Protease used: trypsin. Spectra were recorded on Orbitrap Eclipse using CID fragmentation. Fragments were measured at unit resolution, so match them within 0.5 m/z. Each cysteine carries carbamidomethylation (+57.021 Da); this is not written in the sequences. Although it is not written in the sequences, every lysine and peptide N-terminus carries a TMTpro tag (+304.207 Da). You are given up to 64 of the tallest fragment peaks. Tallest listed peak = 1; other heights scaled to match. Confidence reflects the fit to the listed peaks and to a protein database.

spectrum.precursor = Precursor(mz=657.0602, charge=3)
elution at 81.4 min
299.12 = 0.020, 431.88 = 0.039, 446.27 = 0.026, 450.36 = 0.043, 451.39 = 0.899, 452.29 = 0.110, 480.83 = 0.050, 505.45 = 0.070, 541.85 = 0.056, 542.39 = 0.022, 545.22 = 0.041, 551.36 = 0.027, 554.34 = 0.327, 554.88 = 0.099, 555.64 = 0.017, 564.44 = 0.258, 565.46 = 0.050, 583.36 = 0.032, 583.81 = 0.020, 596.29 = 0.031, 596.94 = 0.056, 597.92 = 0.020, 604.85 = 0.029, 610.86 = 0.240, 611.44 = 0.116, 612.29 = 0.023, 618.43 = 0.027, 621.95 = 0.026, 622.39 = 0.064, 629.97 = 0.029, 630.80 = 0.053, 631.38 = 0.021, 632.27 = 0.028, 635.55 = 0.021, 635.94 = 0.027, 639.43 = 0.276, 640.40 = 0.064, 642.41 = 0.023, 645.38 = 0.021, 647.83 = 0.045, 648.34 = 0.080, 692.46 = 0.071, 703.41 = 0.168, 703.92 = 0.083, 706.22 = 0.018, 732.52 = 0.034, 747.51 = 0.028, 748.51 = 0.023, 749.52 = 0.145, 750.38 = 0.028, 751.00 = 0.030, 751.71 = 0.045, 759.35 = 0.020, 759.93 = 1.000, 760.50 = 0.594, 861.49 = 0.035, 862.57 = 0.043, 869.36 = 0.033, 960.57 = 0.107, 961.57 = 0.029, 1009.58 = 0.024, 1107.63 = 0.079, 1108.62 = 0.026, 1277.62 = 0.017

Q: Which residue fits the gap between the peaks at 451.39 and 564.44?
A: The gap is 113.05, which matches leucine or isoleucine (L/I), residue mass 113.08.

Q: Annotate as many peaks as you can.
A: {"b11^2": 759.93, "y1": 451.39, "b7^2": 554.34, "b9^2": 639.43, "y2": 564.44, "b8^2": 610.86, "b10^2": 703.41, "y4": 749.52, "y1 M+1": 452.29, "b6": 960.57, "b7": 1107.63, "y3": 692.46, "b6^2": 480.83, "y2 M+1": 565.46, "y5": 862.57, "b5": 861.49, "y4-NH3": 732.52, "b11-H2O^2": 751.00, "b6 M+1": 961.57, "b4": 747.51, "y4 M+1": 750.38, "b3": 618.43, "y6": 1009.58, "b9": 1277.62}

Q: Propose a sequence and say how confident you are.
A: TVLENVM[+15.9949]LGQIK (99%)

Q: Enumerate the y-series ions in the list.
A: y1, y2, y3, y4, y5 and y6.

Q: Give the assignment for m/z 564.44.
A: m/z: 564.44 | Ion: y2 | Description: the last 2 residues (IK), charge 1+

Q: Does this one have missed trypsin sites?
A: None present.